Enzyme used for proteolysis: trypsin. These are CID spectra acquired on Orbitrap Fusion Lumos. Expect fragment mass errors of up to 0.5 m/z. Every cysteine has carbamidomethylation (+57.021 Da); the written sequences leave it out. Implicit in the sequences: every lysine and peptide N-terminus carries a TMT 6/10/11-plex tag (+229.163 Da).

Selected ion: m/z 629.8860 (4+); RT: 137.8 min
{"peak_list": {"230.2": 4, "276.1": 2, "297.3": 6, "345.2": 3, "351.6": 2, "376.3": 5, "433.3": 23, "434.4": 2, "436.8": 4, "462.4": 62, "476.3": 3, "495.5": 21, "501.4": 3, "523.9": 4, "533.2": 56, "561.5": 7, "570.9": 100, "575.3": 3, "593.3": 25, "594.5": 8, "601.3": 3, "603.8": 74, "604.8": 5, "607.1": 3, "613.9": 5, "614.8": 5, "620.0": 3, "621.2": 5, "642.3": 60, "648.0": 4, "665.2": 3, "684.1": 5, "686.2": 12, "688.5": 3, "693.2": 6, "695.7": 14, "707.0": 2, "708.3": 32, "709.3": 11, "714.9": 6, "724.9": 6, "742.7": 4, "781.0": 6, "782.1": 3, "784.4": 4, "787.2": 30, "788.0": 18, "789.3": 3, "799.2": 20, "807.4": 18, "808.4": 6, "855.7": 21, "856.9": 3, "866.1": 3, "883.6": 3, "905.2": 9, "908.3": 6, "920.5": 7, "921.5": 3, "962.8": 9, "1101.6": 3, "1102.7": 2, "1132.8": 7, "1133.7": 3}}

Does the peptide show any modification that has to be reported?
Negative.

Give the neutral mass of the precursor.
(m/z − 1.00728) × 4 = 2515.515 Da.

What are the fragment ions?
y1+	376.3
y2+	433.3
y3+	593.3
y4+	708.3
y5+	807.4
y6+	920.5
y8+	1132.8
b1+	345.2
b7++	742.7
b7+++	495.5
b8++	799.2
b8+++	533.2
b9++	855.7
b9+++	570.9
b10++	905.2
b10+++	603.8
b11++	962.8
b11+++	642.3
b12+++	695.7
y3-H2O+	575.3
y2+ isotope	434.4
y3+ isotope	594.5
y4+ isotope	709.3
y5+ isotope	808.4
y6+ isotope	921.5
y8+ isotope	1133.7

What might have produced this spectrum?
DKPLKDVIIVDCGK, 99%

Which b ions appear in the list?
b1, b7, b8, b9, b10, b11 and b12.

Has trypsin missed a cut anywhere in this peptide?
Yes: after K5 (1 in all).

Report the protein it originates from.
Peptidyl-prolyl cis-trans isomerase B (Ppib, P24368), residues 191 to 204.

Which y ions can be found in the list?
y1, y2, y3, y4, y5, y6 and y8.